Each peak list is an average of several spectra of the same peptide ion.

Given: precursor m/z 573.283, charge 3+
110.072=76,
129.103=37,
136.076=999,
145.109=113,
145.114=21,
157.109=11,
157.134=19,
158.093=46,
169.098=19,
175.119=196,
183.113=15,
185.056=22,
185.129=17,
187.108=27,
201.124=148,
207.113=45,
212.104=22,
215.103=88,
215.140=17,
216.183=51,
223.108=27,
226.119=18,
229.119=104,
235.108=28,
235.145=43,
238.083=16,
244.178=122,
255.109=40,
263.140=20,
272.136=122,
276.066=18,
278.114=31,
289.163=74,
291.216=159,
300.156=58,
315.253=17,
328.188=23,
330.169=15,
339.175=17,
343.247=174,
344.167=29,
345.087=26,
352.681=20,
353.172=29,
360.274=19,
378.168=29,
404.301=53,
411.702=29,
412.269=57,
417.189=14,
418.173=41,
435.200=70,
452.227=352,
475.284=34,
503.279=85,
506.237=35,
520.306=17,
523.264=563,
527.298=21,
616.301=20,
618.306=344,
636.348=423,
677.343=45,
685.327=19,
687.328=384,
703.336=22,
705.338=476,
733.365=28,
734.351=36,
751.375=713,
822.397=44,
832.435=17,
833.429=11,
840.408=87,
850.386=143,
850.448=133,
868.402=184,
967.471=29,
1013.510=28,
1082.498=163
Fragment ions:
175.119	y1+
289.163	y2+
452.227	y3+
523.264	y4+
636.348	y5+
751.375	y6+
850.448	y7+
1013.510	y8+
244.178	b1+
343.247	b2+
503.279	b3+
618.306	b4+
705.338	b5+
868.402	b6+
967.471	b7+
1082.498	b8+
157.109	y1-H2O+
158.093	y1-NH3+
272.136	y2-NH3+
435.200	y3-NH3+
506.237	y4-NH3+
733.365	y6-H2O+
734.351	y6-NH3+
832.435	y7-H2O+
687.328	b5-H2O+
850.386	b6-H2O+
216.183	a1+
315.253	a2+
475.284	a3+
677.343	a5+
840.408	a6+
157.134	int(LA-CO)
185.129	int(LA)
187.108	int(VD-CO)
201.124	int(DL-CO)
207.113	int(AY-CO)
215.103	int(VD)
229.119	int(DL)
235.108	int(AY)
235.145	int(YV-CO)
263.140	int(YV)
276.066	int(C[+57.0215]D)
278.114	int(YN)
300.156	int(DLA)
328.188	int(VDL)
378.168	int(YVD)
136.076	imm Y
145.109	intact tag
833.429	y7-H2O+ M+1
Peptide call: [+144.1021]-VVC[+57.0215]DSYVDLAYNR
Match probability: 0.99
PTMs: an iTRAQ 4-plex tag on the N-terminus and carbamidomethylation on C3 | Molecular formula: C72[13C]3H116N19[15N]O24S | Matched intensity: 88% | Backbone bonds with an ion: 12 of 12 | From protein: Purine nucleoside phosphorylase (PNP, Q8I3X4) | Protein's organism: Plasmodium falciparum

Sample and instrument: The sample is from Plasmodium falciparum. Fragmented by HCD.